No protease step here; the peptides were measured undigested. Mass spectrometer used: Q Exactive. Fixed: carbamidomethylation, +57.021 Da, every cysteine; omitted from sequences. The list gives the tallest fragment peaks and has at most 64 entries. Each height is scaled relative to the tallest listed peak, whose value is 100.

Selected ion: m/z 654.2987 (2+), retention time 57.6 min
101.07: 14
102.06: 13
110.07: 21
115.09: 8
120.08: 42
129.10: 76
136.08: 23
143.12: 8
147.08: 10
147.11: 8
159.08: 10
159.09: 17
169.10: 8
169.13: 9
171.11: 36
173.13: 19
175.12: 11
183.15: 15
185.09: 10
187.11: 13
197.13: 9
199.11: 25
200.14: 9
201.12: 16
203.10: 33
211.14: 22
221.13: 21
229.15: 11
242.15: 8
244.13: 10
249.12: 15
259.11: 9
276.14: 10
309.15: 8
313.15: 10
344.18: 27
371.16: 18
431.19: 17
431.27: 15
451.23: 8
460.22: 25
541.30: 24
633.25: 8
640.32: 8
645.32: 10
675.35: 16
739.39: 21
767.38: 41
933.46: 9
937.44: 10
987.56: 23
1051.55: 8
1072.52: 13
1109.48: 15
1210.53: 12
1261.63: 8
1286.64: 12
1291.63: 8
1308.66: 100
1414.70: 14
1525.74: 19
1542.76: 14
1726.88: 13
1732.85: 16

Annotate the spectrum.
120.08  F immonium
159.09  W immonium
171.11  a2
199.11  b2
276.14  y2
371.16  b4
460.22  y4
633.25  b6
675.35  y6
937.44  y8
1109.48  y10
1210.53  y11

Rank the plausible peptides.
1) PTGDFDSKPSWA (99%)

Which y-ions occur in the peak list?
y2, y4, y6, y8, y10 and y11.